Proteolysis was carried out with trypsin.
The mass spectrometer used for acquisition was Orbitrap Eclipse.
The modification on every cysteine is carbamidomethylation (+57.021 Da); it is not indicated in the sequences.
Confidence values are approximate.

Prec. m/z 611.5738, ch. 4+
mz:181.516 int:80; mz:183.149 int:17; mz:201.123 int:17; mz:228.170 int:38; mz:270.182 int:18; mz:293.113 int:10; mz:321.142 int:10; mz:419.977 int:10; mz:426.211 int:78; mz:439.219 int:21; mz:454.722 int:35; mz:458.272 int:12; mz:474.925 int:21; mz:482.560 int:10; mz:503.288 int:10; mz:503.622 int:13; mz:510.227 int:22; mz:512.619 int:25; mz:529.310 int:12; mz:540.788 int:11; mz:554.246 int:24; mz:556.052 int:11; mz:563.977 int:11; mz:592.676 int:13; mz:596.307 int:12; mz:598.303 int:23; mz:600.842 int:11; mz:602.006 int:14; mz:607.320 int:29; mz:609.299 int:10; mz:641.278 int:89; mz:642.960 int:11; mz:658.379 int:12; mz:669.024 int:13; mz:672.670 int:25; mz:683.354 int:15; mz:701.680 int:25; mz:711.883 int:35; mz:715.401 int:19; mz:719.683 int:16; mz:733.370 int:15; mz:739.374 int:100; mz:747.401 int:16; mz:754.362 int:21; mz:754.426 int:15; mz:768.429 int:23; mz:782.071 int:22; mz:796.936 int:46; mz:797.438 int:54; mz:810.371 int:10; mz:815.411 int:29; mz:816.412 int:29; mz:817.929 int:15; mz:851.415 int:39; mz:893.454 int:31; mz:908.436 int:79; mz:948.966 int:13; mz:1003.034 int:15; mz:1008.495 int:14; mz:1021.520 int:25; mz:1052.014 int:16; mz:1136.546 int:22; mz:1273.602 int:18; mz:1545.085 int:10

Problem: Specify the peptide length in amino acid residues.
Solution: Peptide length = 22 residues.

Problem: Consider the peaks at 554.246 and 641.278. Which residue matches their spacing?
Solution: Subtraction gives 87.032, which matches the residue mass of serine (S) (87.032).

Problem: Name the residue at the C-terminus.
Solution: It is lysine (K).

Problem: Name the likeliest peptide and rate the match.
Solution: VKLSTEGVDKIHDLGPLSDYEK - 99%

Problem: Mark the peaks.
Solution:
mz,ion
739.374,y20(3+)
641.278,y5
908.436,y8
426.211,y7(2+)
797.438,b8-NH3
796.936,b15(2+)
851.415,y7
228.170,b2
711.883,b13(2+)
454.722,y8(2+)
893.454,y16(2+)
607.320,precursor-NH3(4+)
815.411,y14(2+)
701.680,y19(3+)
512.619,b14(3+)
672.670,y18(3+)
1021.520,y9
554.246,y4
768.429,b14(2+)
782.071,y21(3+)
1136.546,y10
439.219,y3
754.362,y6
474.925,b13(3+)
715.401,b7
1273.602,y11
201.123,internal LS
1052.014,y19(2+)
1003.034,b19(2+)
1008.495,y18(2+)
669.024,b19(3+)
948.966,y17-H2O(2+)
658.379,b6
563.977,b16(3+)
321.142,y5(2+)
293.113,internal YE

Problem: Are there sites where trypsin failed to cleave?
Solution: Missed sites: 2, after K2 and K10.